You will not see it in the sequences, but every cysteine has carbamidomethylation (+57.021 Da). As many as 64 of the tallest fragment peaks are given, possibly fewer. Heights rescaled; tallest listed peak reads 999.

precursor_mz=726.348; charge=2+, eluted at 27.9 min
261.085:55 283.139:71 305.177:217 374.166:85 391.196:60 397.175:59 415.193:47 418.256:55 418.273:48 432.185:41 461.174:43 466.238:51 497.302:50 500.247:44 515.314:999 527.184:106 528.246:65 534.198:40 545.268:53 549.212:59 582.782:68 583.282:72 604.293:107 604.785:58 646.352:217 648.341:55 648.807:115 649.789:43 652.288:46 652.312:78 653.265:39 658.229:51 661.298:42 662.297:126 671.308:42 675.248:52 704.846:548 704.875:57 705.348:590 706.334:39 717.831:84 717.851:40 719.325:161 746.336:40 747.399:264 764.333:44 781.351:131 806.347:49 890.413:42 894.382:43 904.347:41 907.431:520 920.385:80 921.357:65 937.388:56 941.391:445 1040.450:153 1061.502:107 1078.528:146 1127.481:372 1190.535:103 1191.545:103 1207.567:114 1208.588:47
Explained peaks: no ion series assigned
Top hit: not identified

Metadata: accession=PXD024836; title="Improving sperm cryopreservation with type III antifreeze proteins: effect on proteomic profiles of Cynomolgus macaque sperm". The sample: organism: Macaca fascicularis; material: sperm. Protease used: trypsin. Instrument for these spectra: timsTOF Pro.